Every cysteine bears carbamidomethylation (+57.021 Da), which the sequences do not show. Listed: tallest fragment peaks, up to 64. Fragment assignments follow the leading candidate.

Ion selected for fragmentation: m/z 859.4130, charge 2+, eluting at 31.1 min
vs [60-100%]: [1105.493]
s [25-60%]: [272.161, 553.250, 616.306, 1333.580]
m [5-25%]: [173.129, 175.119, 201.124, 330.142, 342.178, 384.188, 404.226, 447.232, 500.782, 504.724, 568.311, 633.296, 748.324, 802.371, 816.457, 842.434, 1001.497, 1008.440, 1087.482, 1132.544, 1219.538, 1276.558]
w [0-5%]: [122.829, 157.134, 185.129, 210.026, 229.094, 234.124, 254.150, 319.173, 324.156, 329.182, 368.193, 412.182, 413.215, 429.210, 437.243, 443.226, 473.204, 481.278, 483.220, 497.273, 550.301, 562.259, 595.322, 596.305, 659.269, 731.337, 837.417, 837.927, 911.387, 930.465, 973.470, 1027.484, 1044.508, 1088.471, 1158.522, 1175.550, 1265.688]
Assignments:
m/z 157.134: LA-CO internal
m/z 173.129: a2
m/z 175.119: y1
m/z 185.129: LA internal
m/z 201.124: b2
m/z 229.094: GGN internal
m/z 254.150: b3-H2O
m/z 272.161: b3
m/z 319.173: y3
m/z 342.178: LGGN internal
m/z 447.232: y4
m/z 473.204: PPYD internal
m/z 481.278: b6-H2O
m/z 504.724: y9++
m/z 553.250: y10++
m/z 562.259: y5
m/z 595.322: b7-H2O
m/z 596.305: b7-NH3
m/z 633.296: y6
m/z 659.269: PPYDAD internal
m/z 748.324: y7
m/z 911.387: y8
m/z 1008.440: y9
m/z 1087.482: y10-H2O
m/z 1088.471: y10-NH3
m/z 1105.493: y10
m/z 1219.538: y11
m/z 1276.558: y12
m/z 1333.580: y13
Assignment: SLALGGNPPYDADQSGR
Reliability: 99%
Lower-ranked matches: n/a
Modifications: none
Chemical formula: C72H112N22O27
Precursor mass error: +2.7 ppm
Explained intensity: 69%
Cleavages seen: 14 of 16
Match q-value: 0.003
Protein: VPLPA-CTERM sorting domain-containing protein (NITINOP_0444, A0A0S4KLV6)
Residues: 185-201
Protein's organism: Candidatus Nitrospira

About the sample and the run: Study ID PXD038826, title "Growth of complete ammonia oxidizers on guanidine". Sample from Candidatus Nitrospira inopinata. Proteolysis: trypsin. Measured on Q Exactive HF (HCD).